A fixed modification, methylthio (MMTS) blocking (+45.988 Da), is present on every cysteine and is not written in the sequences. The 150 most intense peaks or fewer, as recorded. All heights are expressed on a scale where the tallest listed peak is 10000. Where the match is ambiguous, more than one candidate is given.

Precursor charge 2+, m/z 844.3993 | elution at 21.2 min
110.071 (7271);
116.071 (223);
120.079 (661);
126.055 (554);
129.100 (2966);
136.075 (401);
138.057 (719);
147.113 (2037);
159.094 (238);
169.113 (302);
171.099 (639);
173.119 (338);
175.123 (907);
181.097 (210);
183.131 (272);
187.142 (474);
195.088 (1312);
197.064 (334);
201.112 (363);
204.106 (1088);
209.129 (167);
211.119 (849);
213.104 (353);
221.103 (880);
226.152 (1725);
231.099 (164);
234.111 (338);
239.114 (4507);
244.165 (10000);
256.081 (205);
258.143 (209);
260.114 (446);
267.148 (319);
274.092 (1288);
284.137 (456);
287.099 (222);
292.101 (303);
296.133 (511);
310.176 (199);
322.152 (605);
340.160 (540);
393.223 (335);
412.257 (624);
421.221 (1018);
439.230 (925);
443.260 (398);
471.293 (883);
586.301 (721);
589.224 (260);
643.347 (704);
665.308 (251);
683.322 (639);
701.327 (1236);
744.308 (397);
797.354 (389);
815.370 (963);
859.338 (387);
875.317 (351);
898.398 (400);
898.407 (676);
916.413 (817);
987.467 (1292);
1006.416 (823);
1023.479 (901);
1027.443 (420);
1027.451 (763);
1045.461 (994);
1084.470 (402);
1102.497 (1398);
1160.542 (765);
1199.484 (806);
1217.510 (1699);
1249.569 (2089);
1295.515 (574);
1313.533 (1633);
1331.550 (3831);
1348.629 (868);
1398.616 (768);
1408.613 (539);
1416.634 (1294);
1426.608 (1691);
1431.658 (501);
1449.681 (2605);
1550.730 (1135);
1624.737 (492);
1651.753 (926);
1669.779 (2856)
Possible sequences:
1. HTTVFDNTEGDNIPK (confidence 99%)
Precursor mass error: -0.5 ppm; Share of listed intensity explained: 68%; Backbone bonds with an ion: 14 of 14
Assigned peaks:
ion	m/z
imm(H)	110.07
imm(F)	120.08
y1-H2O	129.10
y1	147.11
a2	211.12
b2-H2O	221.10
int. TE	231.10
b2	239.11
y2	244.17
int. GDN	287.10
b3-H2O	322.15
b3	340.16
b4-H2O	421.22
b4	439.23
y4	471.29
b5	586.30
y6	643.35
b6-H2O	683.32
b6	701.33
b7-H2O	797.35
b7	815.37
b8-H2O	898.41
b8	916.41
y9	987.47
b9-H2O	1027.45
b9	1045.46
b10-H2O	1084.47
b10	1102.50
b11-H2O	1199.48
b11	1217.51
y11	1249.57
b12-H2O	1313.53
b12	1331.55
y12	1348.63
b13-H2O	1426.61
y13-H2O	1431.66
y13	1449.68
y14	1550.73

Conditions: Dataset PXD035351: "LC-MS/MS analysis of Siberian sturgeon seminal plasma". Derived from Acipenser baerii. Sample conditions: material: seminal plasma; treatment: LH-RH injection. Protease used: trypsin. Run on Orbitrap Exploris 480.